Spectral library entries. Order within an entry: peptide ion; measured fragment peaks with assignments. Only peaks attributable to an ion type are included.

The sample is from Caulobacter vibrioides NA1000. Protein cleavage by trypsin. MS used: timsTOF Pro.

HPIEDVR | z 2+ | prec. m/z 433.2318
245.0770	3	int ED
257.1603	11	y2-NH3+
274.1861	81	y2+
307.1728	2	y5-H2O++
330.1895	12	b3-H2O+
358.1606	5	int IED
364.7022	11	y6++
372.1851	3	y3-NH3+
389.2163	7	y3+
455.2129	23	int PIED
477.2368	2	b4+
518.2556	33	y4+
574.2629	18	b5-H2O+
592.2747	5	b5+
631.3401	61	y5+
673.3260	3	b6-H2O+
711.3713	14	y6-NH3+
728.3917	100	y6+
Probability: 0.99

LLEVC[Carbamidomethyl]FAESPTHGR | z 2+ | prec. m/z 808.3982
356.2167	12	b3+
455.2786	9	b4+
550.2780	8	y5-NH3+
567.2992	83	y5+
630.7830	16	y11++
654.3309	13	y6+
686.3070	17	y12-H2O++
751.8518	11	y13++
783.3790	45	y7+
854.4069	41	y8+
944.4460	8	b8-H2O+
1001.4807	30	y9+
1161.5221	100	y10+
1389.6445	10	y12+
Probability: 0.99

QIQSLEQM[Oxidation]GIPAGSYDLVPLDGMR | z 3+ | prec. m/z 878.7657
226.1166	3	int PAG
352.1959	3	b3-H2O+
363.1784	8	y3+
552.3116	5	b5-H2O+
570.3235	7	b5+
573.2859	14	y5-H2O+
591.2421	28	int PAGSYD
671.3062	4	y6-NH3+
688.3420	71	y6+
699.3607	6	b6+
736.8710	3	y14-H2O++
787.4103	13	y7+
827.4211	9	b7+
900.4966	4	y8+
974.4600	9	b8+
975.4659	10	b8+ iso1
1013.4639	16	b9-H2O+
1031.4828	15	b9+
1116.5723	28	a10+
1126.5656	3	b10-H2O+
1127.5354	9	b10-NH3+
1144.5688	35	b10+
1178.6031	2	y10+
1322.6455	4	y12+
1490.7344	100	y14+
Probability: 0.99

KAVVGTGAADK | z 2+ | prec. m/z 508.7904
281.1971	55	b3-H2O+
333.1809	38	y3+
404.2201	19	y4+
461.2314	21	y5+
500.2716	23	precursor-NH3++
562.2822	18	y6+
619.3030	100	y7+
701.3484	24	y8-NH3+
718.3726	91	y8+
817.4330	48	y9+
870.4770	48	b10+
888.4788	92	y10+
Probability: 0.99